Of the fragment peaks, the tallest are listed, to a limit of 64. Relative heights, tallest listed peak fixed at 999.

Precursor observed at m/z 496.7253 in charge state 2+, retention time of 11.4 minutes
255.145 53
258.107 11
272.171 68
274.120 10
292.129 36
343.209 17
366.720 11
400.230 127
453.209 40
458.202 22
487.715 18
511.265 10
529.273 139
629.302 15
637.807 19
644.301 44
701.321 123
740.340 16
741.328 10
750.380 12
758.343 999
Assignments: [(255.15, "y2-NH3+"), (258.11, "internal EGA"), (272.17, "y2+"), (274.12, "b3-H2O+"), (292.13, "b3+"), (343.21, "y3+"), (400.23, "y4+"), (453.21, "y9++"), (487.72, "p-H2O++"), (511.27, "y5-H2O+"), (529.27, "y5+"), (644.30, "y6+"), (701.32, "y7+"), (740.34, "y8-H2O+"), (758.34, "y8+")]
Call: SFGGDEGAPR (prob. 99%)
Elemental formula: C41H61N13O16
Theoretical neutral mass: 991.4359 Da
Precursor error: +0.1 ppm
Explained intensity: 95%
Species: Myxococcus xanthus
Order not shown by the fragments: P9-R10

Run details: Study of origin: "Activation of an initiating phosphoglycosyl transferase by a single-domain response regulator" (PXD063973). Sample organism: Myxococcus xanthus DK 1622. Conditions of this sample: strain: DK1622 background; material: cells. Peptides were produced with trypsin as the protease. The spectra come from Orbitrap Exploris 480, and fragmentation was by HCD.